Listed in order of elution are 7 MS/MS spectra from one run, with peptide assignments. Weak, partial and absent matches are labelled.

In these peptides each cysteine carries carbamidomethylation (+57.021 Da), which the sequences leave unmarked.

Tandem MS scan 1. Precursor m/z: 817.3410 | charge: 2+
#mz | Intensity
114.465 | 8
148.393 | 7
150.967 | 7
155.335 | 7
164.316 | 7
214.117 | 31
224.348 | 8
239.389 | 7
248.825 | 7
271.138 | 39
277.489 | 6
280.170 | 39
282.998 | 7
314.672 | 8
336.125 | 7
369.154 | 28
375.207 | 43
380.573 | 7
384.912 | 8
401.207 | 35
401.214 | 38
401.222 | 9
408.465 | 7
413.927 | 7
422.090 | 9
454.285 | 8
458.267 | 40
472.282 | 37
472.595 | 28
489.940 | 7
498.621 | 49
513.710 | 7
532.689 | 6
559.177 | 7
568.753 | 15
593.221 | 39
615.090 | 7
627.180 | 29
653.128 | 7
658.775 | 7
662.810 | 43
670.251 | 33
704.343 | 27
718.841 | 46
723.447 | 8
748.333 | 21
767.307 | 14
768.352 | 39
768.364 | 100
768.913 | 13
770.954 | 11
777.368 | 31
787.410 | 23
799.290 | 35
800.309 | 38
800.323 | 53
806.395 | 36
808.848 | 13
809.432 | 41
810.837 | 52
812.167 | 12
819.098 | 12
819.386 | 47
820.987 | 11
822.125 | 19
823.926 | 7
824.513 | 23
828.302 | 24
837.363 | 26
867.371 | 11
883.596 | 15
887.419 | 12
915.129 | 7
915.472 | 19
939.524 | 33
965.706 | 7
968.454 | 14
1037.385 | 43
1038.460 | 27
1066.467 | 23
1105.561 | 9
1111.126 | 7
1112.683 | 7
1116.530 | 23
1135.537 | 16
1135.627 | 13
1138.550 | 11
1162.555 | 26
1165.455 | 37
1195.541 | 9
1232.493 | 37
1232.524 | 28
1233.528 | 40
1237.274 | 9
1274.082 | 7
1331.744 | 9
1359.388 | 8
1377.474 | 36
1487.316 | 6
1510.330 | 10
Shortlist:
#1 NVGMPVAHMES[Phospho]PER, probability 0.90
Fragment ions:
mz,ion
768.36,prec-H3PO4++
1233.53,y10 isotope
271.14,b3
401.21,y3
806.40,b8
214.12,b2
1232.52,y10
828.30,y6
1066.47,b10
808.85,prec-NH3++
867.37,y7-H3PO4

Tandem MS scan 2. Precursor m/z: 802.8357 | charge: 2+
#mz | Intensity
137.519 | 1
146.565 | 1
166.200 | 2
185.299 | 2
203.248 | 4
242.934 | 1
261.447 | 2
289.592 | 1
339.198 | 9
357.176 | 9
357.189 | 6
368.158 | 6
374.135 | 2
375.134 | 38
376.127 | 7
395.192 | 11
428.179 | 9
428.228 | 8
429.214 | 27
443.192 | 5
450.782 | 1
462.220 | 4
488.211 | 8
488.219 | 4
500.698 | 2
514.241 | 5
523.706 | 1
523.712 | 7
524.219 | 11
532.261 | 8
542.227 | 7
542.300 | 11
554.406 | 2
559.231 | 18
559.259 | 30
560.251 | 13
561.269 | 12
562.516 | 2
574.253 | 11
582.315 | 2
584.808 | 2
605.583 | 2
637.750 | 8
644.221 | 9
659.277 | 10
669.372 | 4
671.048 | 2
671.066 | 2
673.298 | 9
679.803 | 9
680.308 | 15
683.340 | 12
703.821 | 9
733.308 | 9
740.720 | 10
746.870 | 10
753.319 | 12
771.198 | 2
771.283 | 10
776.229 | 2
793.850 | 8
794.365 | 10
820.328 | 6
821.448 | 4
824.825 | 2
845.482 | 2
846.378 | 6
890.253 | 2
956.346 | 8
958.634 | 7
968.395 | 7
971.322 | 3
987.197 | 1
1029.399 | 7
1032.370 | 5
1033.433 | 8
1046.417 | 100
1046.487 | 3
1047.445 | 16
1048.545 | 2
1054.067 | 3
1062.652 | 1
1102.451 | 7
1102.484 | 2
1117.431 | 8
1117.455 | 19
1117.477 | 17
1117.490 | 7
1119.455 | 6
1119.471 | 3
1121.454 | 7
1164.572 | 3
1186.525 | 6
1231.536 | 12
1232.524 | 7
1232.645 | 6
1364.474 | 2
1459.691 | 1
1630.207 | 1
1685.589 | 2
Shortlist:
#1 MDQIAPESDY[Phospho]SLR, probability 0.90
Fragment ions:
mz,ion
1046.42,y8
375.13,b3
559.26,b5
1117.46,y9
559.23,y9++
680.31,y11++ isotope
357.18,int(DQI)
679.80,y11++
523.71,y8++
1029.40,y8-NH3
542.23,b5-NH3
820.33,y6
488.22,b4

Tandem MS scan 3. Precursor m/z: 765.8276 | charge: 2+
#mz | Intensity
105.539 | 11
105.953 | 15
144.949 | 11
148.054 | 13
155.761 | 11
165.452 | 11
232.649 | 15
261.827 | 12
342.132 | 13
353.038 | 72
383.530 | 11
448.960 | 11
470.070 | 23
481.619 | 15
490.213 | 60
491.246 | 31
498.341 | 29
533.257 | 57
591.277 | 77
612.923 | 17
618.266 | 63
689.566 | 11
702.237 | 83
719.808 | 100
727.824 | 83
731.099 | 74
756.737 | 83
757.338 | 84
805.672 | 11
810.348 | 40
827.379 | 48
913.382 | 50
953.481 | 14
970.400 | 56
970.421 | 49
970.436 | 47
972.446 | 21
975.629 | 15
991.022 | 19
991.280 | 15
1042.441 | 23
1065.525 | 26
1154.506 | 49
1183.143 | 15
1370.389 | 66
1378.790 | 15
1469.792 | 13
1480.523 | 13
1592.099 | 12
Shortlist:
#1 MNMLAGPQPY[Phospho]GGSK, probability 0.85
#2 something else, probability 0.15
Fragment ions:
mz,ion
618.27,b6
490.21,b4
970.40,y9
913.38,y8
1154.51,y11

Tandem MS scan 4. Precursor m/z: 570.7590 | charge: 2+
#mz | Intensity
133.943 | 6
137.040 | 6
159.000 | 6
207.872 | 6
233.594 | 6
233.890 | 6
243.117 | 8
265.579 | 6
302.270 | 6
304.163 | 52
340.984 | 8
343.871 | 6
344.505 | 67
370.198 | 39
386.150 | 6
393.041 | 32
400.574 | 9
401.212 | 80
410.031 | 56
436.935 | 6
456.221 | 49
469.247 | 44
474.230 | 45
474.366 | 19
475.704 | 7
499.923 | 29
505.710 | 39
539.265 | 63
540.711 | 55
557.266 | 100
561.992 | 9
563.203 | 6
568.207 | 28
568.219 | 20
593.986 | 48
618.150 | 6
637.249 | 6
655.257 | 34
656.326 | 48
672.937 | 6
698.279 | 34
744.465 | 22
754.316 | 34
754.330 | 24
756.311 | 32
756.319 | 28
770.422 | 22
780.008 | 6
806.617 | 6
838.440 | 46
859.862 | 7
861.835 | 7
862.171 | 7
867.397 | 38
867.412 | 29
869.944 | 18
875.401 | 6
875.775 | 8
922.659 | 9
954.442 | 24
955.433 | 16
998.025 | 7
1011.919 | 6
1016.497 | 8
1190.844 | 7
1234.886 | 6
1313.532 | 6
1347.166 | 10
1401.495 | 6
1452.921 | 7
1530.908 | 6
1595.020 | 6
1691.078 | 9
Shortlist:
#1 WSIVSS[Phospho]PER, probability 0.95
Fragment ions:
mz,ion
557.27,y5-H3PO4
401.21,y3
304.16,y2
656.33,y6-H3PO4
867.40,y7
655.26,y5
754.32,y6
568.21,y4
954.44,y8

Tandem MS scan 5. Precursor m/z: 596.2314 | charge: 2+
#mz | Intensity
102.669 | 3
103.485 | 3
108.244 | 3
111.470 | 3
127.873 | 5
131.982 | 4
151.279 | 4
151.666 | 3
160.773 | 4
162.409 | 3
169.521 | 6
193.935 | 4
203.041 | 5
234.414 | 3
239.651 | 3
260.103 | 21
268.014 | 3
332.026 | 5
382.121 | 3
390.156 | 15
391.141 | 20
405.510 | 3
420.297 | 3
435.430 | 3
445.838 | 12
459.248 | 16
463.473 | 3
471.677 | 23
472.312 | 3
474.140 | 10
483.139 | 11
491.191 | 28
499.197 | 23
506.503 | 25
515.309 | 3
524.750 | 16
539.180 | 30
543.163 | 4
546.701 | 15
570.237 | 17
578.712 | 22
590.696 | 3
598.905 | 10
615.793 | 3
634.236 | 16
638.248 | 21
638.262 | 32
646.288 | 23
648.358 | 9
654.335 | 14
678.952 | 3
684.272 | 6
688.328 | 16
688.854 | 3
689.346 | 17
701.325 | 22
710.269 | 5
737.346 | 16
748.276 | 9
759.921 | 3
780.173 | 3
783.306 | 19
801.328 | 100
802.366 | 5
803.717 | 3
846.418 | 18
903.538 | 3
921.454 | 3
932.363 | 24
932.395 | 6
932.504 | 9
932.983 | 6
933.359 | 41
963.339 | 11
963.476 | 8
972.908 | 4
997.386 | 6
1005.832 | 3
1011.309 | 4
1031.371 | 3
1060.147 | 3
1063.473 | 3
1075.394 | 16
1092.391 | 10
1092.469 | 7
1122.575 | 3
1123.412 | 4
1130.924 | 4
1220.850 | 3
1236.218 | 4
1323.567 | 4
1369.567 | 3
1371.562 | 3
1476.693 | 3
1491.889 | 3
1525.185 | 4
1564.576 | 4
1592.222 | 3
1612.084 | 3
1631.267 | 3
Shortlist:
#1 VCMYFTY[Phospho]K, probability 0.95
Fragment ions:
mz,ion
801.33,y5
638.26,y4
491.19,y3
932.36,y6
260.10,b2
391.14,b3
783.31,y5-H2O
546.70,y7++
1092.39,y7

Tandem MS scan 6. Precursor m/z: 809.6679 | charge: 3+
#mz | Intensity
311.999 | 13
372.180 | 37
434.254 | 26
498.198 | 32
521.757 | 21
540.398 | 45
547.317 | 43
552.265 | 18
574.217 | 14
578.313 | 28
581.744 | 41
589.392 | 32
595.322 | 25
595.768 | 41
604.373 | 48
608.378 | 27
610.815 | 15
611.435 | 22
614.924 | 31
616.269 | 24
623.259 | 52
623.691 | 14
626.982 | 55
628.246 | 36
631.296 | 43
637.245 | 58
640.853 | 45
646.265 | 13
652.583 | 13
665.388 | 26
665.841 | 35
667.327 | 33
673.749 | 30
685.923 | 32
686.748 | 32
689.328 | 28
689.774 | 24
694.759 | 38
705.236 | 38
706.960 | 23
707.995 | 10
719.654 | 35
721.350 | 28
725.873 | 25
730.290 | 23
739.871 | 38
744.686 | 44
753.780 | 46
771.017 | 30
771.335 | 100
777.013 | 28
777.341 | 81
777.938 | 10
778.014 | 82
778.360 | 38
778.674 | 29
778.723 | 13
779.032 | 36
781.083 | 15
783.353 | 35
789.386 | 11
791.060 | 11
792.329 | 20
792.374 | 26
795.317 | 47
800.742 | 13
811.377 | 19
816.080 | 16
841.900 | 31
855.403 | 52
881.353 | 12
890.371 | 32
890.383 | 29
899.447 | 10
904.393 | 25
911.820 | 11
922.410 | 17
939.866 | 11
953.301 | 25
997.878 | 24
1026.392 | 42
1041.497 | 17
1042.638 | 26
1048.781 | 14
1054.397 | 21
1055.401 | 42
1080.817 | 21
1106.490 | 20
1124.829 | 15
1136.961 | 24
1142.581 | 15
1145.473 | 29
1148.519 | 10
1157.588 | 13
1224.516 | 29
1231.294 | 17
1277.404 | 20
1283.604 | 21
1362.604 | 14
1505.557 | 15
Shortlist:
#1 HQDGLPYIDDS[Phospho]PSSS[Phospho]PHLSSK, probability 0.45
#2 HQDGLPYIDDS[Phospho]PSS[Phospho]SPHLSSK, probability 0.10
#3 HQDGLPYIDDS[Phospho]PSSSPHLS[Phospho]SK, probability 0.05
#4 HQDGLPYIDDS[Phospho]PSSSPHLSS[Phospho]K, probability 0.05
#5 something else, probability 0.35
Fragment ions, taking the likeliest candidate:
mz,ion
637.25,y11++
631.30,b6-NH3
694.76,y12++
628.25,y11-H2O++
1145.47,y20++
777.01,prec-H3PO4+++
434.25,y4
904.39,y8-H2O
1136.96,y20-NH3++
1106.49,y10
811.38,b7
922.41,y8
881.35,y15-H2O++

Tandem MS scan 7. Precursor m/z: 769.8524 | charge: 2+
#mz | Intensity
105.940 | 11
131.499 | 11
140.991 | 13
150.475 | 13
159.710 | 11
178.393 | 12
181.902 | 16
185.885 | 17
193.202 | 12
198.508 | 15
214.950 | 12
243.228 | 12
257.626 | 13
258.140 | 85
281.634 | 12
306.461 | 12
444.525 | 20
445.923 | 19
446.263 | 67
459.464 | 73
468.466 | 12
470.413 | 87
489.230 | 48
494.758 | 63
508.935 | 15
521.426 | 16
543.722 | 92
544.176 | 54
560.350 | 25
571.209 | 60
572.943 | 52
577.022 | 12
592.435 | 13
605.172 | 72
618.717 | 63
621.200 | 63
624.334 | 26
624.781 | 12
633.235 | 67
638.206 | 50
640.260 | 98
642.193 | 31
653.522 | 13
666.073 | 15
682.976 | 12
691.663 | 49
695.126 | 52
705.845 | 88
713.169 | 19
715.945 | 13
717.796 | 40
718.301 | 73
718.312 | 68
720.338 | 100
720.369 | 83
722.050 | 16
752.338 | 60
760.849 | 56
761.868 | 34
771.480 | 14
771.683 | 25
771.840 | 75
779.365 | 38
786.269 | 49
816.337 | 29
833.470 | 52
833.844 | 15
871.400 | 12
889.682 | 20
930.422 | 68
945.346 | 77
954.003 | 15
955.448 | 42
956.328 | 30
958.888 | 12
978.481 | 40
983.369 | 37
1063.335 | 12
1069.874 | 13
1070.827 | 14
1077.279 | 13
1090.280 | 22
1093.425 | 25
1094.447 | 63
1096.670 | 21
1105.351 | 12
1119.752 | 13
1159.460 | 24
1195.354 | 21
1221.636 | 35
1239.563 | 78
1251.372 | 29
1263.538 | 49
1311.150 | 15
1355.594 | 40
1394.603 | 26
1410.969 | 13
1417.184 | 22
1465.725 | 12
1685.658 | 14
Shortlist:
#1 GKDY[Phospho]YCILGIEK, probability 0.80
#2 something else, probability 0.20
Fragment ions:
mz,ion
258.14,y2-H2O
446.26,y4
760.85,prec-H2O++
544.18,b4
1263.54,b10
978.48,y8-NH3
1093.43,b8

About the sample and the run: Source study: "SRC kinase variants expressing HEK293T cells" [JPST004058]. The sample was sourced from Homo sapiens. Sample conditions: strain: HEK293T; material: cell lysate; extract: TiO2 phosphopeptide enrichment. Digested with trypsin.